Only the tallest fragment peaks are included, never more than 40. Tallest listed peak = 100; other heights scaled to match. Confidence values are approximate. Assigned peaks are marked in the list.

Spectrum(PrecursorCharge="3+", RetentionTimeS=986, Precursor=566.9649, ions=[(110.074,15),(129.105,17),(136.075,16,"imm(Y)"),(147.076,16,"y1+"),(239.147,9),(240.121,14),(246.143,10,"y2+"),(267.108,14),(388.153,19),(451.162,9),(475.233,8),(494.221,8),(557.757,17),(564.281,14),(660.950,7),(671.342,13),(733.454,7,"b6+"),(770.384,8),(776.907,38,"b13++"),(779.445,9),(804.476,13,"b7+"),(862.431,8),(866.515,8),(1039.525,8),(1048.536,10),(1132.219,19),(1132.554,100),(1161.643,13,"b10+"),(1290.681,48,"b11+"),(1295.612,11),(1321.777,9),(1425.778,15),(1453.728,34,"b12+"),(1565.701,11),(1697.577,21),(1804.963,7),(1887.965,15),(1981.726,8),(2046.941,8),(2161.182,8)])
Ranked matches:
1) KLRTYAAIEDEYVQ	90%
Calculated mass: 1697.8625 Da
Error: +6.1 ppm
Share of listed intensity explained: 30%
From protein: Apolipoprotein L3 (APOL3, O95236)
Residues: 129-142
Measured neutral mass: 1697.873 Da

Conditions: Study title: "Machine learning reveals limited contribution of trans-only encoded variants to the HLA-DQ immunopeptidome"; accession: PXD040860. Taxon: Homo sapiens. The peptides were measured without protease digestion. Measured on TripleTOF 5600.